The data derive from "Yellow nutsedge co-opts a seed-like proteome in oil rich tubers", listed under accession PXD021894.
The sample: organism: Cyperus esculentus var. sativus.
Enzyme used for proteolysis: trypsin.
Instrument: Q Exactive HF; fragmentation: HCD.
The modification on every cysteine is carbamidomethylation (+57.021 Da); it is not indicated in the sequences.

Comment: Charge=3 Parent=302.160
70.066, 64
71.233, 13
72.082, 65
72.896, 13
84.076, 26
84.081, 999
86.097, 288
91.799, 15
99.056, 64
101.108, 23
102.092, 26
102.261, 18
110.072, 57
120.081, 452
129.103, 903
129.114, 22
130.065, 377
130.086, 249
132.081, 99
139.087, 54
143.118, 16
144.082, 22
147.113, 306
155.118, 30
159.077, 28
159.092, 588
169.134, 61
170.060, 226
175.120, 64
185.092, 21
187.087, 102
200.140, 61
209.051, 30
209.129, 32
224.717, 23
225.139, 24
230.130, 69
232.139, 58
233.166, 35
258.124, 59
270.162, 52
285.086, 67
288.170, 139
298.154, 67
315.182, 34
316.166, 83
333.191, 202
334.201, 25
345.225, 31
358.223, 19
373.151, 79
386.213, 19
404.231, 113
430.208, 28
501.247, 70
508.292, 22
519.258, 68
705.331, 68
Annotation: y1 +K = 147.113 | y2 +W = 333.191 | y3 +A = 404.231 | y4 +D = 519.258 | y5 +W = 705.331 | b2 +AK = 200.140 | b4 +WD = 501.247 | y1-H2O = 129.103 | y1-NH3 = 130.086 | y2-H2O = 315.182 | y2-NH3 = 316.166 | a3 = 358.223 | internal WDA = 373.151 | internal KWD = 430.208 | imm. K-NH3 = 84.081 | imm. K = 101.108 | imm. W = 159.092
Proposed peptides: {"AKWDAWK": "secure"}
Mods: none
Share of listed intensity explained: 57%